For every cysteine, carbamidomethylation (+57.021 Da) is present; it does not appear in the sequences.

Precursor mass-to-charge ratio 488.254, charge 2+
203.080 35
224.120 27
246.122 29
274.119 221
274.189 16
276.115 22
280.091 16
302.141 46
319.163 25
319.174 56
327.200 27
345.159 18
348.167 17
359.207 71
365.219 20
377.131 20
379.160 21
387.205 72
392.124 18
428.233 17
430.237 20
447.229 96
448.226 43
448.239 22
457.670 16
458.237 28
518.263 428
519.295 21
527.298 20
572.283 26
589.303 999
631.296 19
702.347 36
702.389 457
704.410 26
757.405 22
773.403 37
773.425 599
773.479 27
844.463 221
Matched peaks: 319.174 [y3]; 447.229 [y4]; 518.263 [y5]; 589.303 [y6]; 702.389 [y7]; 773.425 [y8]; 844.463 [y9]; 274.119 [b3]; 387.205 [b4]; 458.237 [b5]; 302.141 [y3-NH3]; 572.283 [y6-NH3]; 327.200 [AALA internal]
Candidates:
1. MAALAAQSGR | 0.99
Modifications: none
Chemical formula: C39H70N14O13S
Intensity explained: 83%
Backbone bonds with an ion: 7 of 9
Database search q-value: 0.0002
Protein: 3-hydroxyisobutyrate dehydrogenase (CCNA_01645, A0A0H3C9X7)
Organism: Caulobacter vibrioides
Cleavage: one end was not made by the enzyme

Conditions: The analysed material came from Caulobacter vibrioides NA1000. The sample: strain: NA1000; medium: PYE. Protease for the digest: trypsin. These spectra were measured on timsTOF Pro.